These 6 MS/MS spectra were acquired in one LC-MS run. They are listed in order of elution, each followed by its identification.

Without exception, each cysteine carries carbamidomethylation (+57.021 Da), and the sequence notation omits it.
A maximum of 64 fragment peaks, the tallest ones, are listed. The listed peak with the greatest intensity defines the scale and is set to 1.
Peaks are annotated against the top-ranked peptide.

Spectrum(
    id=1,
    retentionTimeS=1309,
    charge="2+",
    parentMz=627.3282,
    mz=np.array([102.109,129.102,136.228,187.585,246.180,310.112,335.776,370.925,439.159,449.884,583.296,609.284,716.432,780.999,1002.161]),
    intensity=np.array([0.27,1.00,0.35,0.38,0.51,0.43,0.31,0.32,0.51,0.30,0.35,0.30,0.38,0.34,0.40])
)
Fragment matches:
ion	m/z
y2	246.180
y6	716.432
b3	310.112
b4	439.159
y1-H2O	129.102
Sequence: GDHEVNDIKVK
Probability correct: 90%
Formula: C53H88N16O19
Precursor error: +0.5 ppm
Matched intensity: 46%
Protein match: Proline--tRNA ligase (proS, A0ABN3Z888)
Protein's organism: Bacillus atrophaeus

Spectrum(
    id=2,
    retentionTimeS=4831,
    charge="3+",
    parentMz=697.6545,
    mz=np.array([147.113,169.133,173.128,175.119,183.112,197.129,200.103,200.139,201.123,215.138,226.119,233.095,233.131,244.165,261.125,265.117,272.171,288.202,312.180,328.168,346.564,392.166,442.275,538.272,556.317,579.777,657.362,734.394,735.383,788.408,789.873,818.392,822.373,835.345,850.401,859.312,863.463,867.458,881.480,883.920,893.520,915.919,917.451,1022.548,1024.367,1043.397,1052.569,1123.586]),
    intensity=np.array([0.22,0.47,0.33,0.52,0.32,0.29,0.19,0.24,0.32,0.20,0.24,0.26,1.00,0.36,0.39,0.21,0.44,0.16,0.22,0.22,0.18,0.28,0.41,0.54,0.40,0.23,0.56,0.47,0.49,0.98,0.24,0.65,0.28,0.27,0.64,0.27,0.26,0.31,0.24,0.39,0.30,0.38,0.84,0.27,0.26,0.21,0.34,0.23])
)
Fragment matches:
ion	m/z
y1	175.119
y2	288.202
y7	867.458
y9	1052.569
y16++	850.401
y17++	915.919
b2	261.125
b3	392.166
y17-CH4SO++	883.920
b2-CH4SO	197.129
b3-CH4SO	328.168
a2	233.131
Sequence: M(ox)LMGAGDEM(ox)AGKYDLTSLR
Probability correct: 90%
Formula: C86H143N23O31S3
Precursor error: -3.1 ppm
Matched intensity: 28%
Protein match: acetate--CoA ligase (BATR1942_12650, A0ABM5M020)
Protein's organism: Bacillus atrophaeus

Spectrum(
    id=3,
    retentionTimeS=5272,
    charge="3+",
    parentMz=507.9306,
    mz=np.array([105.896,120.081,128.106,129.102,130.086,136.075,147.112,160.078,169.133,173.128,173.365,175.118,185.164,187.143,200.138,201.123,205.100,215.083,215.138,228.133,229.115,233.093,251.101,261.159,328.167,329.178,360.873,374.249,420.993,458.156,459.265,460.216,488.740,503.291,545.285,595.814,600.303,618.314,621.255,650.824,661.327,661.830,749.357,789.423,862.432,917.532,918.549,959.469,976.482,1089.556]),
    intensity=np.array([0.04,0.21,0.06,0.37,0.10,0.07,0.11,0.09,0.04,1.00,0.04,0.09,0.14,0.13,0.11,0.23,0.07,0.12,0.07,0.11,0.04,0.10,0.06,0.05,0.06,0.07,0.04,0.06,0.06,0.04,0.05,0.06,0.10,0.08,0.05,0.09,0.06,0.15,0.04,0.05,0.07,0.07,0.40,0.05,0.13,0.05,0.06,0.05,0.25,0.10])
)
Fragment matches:
ion	m/z
y1	147.112
y3	374.249
y4	503.291
y5	618.314
y6	749.357
y7	862.432
y8	976.482
y8++	488.740
y9	1089.556
y9++	545.285
y10++	595.814
y11++	661.327
b2	201.123
y1-H2O	129.102
y1-NH3	130.086
y5-H2O	600.303
y8-NH3	959.469
a2	173.128
internal TL-CO	187.143
internal LN-CO	200.138
internal MT-CO	205.100
internal MT-H2O	215.083
internal TL	215.138
internal LN	228.133
internal MT	233.093
internal TLN	329.178
internal MTLN	460.216
y11++ iso1	661.830
Sequence: SLMTLNIMDEARK
Probability correct: 99%
Formula: C63H112N18O21S2
Precursor error: +0.6 ppm
Matched intensity: 75%
Protein match: Enzyme involved in biofilm formation (BATR1942_13405, A0ABM5M0D0)
Protein's organism: Bacillus atrophaeus

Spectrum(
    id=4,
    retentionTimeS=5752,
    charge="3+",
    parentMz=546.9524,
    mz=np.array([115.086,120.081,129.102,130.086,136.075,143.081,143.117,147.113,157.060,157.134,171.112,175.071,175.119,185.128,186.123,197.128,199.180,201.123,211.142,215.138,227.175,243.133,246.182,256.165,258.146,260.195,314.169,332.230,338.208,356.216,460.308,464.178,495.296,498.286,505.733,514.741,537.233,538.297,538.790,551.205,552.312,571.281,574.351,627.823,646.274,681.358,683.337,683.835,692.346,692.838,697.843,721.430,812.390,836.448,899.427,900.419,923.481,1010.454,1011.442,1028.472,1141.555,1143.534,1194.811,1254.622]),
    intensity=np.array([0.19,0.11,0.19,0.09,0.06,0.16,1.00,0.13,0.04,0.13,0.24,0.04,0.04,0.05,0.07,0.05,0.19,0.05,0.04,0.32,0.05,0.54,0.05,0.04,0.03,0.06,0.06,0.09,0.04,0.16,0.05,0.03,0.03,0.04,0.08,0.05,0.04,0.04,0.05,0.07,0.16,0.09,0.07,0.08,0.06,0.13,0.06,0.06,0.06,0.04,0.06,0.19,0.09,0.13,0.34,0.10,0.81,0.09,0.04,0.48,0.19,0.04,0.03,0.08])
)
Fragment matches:
ion	m/z
y1	147.113
y3	332.230
y4	495.296
y5	552.312
y6	681.358
y7	812.390
y8	899.427
y9	1028.472
y9++	514.741
y10	1141.555
y10++	571.281
y11	1254.622
y11++	627.823
y12++	692.346
b2	143.081
b3	256.165
b5	498.286
y1-H2O	129.102
y1-NH3	130.086
y9-H2O	1010.454
y9-NH3	1011.442
y9-H2O++	505.733
y12-H2O++	683.337
y12-NH3++	683.835
a2	115.086
internal AIE	314.169
internal IEL-H2O	338.208
internal IEL	356.216
imm Y	136.075
Sequence: AAIELIESMEGYGKK
Probability correct: 99%
Formula: C72H119N17O24S
Precursor error: +1.2 ppm
Matched intensity: 41%
Protein match: UDP-N-acetylmuramoyl-tripeptide--D-alanyl-D-alanine ligase (murF, A0ABM5M5L4)
Protein's organism: Bacillus atrophaeus

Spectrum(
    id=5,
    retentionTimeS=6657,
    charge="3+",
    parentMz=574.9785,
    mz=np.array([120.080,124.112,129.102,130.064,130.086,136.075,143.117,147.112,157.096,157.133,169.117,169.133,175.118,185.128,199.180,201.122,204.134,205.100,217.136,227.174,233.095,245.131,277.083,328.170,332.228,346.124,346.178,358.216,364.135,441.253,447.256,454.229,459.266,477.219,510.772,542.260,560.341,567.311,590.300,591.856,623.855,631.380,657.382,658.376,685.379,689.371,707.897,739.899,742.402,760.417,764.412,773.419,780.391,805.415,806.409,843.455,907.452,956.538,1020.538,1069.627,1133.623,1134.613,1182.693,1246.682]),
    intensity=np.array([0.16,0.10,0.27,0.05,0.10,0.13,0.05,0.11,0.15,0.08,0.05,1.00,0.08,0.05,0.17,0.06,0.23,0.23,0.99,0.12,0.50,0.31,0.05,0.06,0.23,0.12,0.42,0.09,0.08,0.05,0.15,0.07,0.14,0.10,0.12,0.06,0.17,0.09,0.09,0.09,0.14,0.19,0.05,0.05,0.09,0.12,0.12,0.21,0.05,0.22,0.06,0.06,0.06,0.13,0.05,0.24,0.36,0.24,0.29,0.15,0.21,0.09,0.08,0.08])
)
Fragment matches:
ion	m/z
y1	147.112
y2	204.134
y3	332.228
y4	447.256
y5	560.341
y6	631.380
y7	760.417
y8	907.452
y8++	454.229
y9	1020.538
y9++	510.772
y10	1133.623
y10++	567.311
y11++	623.855
y12++	689.371
y13++	739.899
y14++	805.415
b2	245.131
b3	346.178
b4	477.219
b5	590.300
y1-H2O	129.102
y1-NH3	130.086
y7-H2O	742.402
y8-CH4SO	843.455
y9-CH4SO	956.538
y10-CH4SO	1069.627
y11-CH4SO++	591.856
y13-CH4SO++	707.897
y14-CH4SO++	773.419
b3-H2O	328.170
b6-H2O	685.379
b14-NH3++	780.391
a2	217.136
internal AL-CO	157.133
internal AL	185.128
internal LL-CO	199.180
internal MT-CO	205.100
internal LL	227.174
internal MT	233.095
internal M(ox)E	277.083
internal MTM-H2O	346.124
internal MLL	358.216
internal MTM	364.135
Sequence: IMTMLLIM(ox)EALDKGK
Probability correct: 99%
Formula: C75H135N17O22S3
Precursor error: +0.4 ppm
Matched intensity: 76%
Protein match: serine-type D-Ala-D-Ala carboxypeptidase (BATR1942_10020, A0ABM5LYH5)
Protein's organism: Bacillus atrophaeus

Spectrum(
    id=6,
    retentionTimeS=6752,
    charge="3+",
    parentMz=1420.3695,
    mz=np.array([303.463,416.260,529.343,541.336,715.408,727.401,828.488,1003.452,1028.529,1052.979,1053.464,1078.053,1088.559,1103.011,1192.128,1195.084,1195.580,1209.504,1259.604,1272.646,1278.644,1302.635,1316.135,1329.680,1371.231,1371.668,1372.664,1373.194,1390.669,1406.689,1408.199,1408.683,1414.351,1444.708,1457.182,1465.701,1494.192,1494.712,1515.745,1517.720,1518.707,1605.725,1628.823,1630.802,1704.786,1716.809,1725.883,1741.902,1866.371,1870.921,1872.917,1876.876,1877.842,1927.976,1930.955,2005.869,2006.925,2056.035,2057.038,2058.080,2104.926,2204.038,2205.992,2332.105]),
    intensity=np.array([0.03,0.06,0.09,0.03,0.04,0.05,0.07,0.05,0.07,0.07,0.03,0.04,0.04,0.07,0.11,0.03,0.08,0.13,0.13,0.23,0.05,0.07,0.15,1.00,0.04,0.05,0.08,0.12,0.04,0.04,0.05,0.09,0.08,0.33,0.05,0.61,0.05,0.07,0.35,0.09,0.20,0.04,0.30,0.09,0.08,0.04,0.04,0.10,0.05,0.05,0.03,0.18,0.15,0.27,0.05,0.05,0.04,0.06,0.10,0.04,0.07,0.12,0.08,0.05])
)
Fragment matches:
ion	m/z
y4	416.260
y5	529.343
y7	715.408
y8	828.488
y10	1088.559
y12	1272.646
y13	1329.680
y14	1444.708
y15	1515.745
y16	1628.823
y17	1741.902
y18	1870.921
y19	1927.976
y20	2056.035
y20++	1028.529
y23++	1192.128
y27++	1371.231
b10	1209.504
b13	1518.707
b14	1605.725
b15	1704.786
b17	1876.876
b18	2005.869
b18++	1003.452
b19++	1052.979
b20	2204.038
b21	2332.105
b22++	1195.084
b23++	1259.604
b24++	1316.135
b25++	1372.664
b26++	1408.199
b27++	1465.701
b27-NH3++	1457.182
parent-H2O+++	1414.351
b22++ iso1	1195.580
y20 iso1	2057.038
Sequence: SNQGTCYNQRPIVSVGDEVVKGEILADGPSMELGELALGR
Probability correct: 99%
Formula: C180H296N52O63S2
Precursor error: -3.1 ppm
Matched intensity: 77%
Protein match: DNA-directed RNA polymerase subunit beta (rpoB, A0ABM5M3Q1)
Protein's organism: Bacillus atrophaeus

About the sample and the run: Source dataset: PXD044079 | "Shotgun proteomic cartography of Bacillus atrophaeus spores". Sampled organism(s): Bacillus atrophaeus ATCC 9372. The sample: strain: ATCC 9372; material: spores; extract: SDS-PAGE single band, trypsin digest. Digest: trypsin. For these measurements the instrument was Q Exactive HF.